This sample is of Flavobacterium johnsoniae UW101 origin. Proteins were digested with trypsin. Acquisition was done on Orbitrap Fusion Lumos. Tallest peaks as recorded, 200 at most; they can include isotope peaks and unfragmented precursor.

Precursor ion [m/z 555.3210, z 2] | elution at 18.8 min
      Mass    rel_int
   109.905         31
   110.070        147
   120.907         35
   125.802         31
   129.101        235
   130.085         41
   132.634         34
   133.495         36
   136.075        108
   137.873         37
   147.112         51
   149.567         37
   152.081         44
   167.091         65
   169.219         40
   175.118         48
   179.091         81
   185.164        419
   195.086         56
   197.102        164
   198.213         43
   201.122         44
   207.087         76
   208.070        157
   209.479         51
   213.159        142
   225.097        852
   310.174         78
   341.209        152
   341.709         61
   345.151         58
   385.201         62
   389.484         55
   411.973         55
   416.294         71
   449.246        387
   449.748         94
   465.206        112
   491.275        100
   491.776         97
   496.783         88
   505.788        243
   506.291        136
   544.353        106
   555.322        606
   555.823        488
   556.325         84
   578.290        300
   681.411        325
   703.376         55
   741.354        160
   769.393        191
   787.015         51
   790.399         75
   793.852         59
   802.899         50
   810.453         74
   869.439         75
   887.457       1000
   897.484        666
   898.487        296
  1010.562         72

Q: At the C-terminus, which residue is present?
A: Lysine, i.e. K.

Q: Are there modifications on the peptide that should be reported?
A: No modification to report.

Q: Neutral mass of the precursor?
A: Computed: 1108.627 Da. Method: (m/z − 1.00728) × 2.

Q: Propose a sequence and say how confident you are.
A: VLSEHQLRK
Confidence: confident
Alternatives: none close

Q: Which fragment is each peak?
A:
m/z 897.484: y7
m/z 555.322: precursor++
m/z 555.823: precursor++ M+1
m/z 185.164: a2
m/z 449.246: y7++
m/z 681.411: y5
m/z 898.487: y7 M+1
m/z 505.788: y8++
m/z 129.101: y1-H2O
m/z 341.209: y5++
m/z 110.070: immonium H
m/z 213.159: b2
m/z 506.291: y8++ M+1
m/z 544.353: y4
m/z 449.748: y7++ M+1
m/z 496.783: y8-H2O++
m/z 556.325: precursor++ M+2
m/z 790.399: b7-NH3
m/z 810.453: y6
m/z 1010.562: y8
m/z 416.294: y3
m/z 341.709: y5++ M+1
m/z 147.112: y1
m/z 130.085: y1-NH3

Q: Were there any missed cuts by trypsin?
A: missed=1; after R8.

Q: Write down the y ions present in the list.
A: y1, y3, y4, y5, y6, y7 and y8.

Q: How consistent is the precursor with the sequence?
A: The expected m/z is 555.3249, making the error -7.1 ppm.

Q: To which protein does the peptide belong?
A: CD-NTase associated protein 4-like DNA endonuclease domain-containing protein (Fjoh_1154, A5FKT7), residues 35 to 43.